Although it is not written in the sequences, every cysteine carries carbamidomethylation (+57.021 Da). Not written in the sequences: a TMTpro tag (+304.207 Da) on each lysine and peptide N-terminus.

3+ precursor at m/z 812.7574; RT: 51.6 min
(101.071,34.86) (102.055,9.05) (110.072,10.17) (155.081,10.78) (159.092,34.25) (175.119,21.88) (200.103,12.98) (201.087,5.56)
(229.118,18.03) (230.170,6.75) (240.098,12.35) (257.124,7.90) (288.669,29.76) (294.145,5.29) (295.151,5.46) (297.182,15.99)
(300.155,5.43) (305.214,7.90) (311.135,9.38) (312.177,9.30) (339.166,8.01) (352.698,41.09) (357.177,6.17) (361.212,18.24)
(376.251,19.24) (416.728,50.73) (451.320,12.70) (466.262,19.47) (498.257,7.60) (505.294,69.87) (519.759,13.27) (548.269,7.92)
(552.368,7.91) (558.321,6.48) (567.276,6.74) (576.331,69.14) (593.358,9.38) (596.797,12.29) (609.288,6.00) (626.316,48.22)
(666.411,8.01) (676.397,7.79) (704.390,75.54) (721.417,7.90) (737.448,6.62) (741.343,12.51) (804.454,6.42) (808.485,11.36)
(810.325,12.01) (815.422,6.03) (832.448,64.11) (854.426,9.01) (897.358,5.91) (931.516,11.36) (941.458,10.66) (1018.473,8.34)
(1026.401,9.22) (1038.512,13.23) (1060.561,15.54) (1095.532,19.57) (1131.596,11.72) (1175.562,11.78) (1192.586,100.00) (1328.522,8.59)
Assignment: AEAQQVEALPGPSLDQWHR (99%)
Modified residues: only the fixed ones | Chemical formula: C101[13C]7H167N29[15N]2O33 | Monoisotopic mass: 2435.2518 Da | Mass error: -0.6 ppm | Share of listed intensity explained: 73% | Bonds covered: 18 of 18 | Protein match: ADP-ribosylation factor-like protein 6-interacting protein 4 (ARL6IP4, Q66PJ3) | Species: Homo sapiens | Observed mass: 2435.250 Da
Fragment assignments: 101.071 = imm(Q) | 102.055 = imm(E) | 110.072 = imm(H) | 155.081 = int. PG | 159.092 = imm(W) | 175.119 = y1 | 200.103 = int. AQ | 201.087 = int. EA | 229.118 = int. VE | 257.124 = int. QQ | 295.151 = y2-NH3 | 300.155 = int. VEA | 305.214 = intact tag | 312.177 = y2 | 339.166 = int. PGPS | 357.177 = int. QVE | 376.251 = b1 | 498.257 = y3 | 505.294 = b2 | 519.759 = y8 2+ | 548.269 = y9 2+ | 558.321 = b3-H2O | 567.276 = int. PGPSLD | 576.331 = b3 | 596.797 = y10 2+ | 609.288 = y4-NH3 | 626.316 = y4 | 676.397 = a4 | 704.390 = b4 | 741.343 = y5 | 804.454 = a5 | 815.422 = b5-NH3 | 832.448 = b5 | 854.426 = y6 | 931.516 = b6 | 941.458 = y7 | 1038.512 = y8 | 1060.561 = b7 | 1095.532 = y9 | 1131.596 = b8 | 1175.562 = y10-NH3 | 1192.586 = y10

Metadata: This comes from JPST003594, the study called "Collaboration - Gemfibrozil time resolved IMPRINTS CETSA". Material from Homo sapiens was analysed. Recorded for this sample: strain: PC3; fraction: 5. The protein sample was treated with trypsin for digestion. Instrument: Q Exactive (fragmentation by HCD).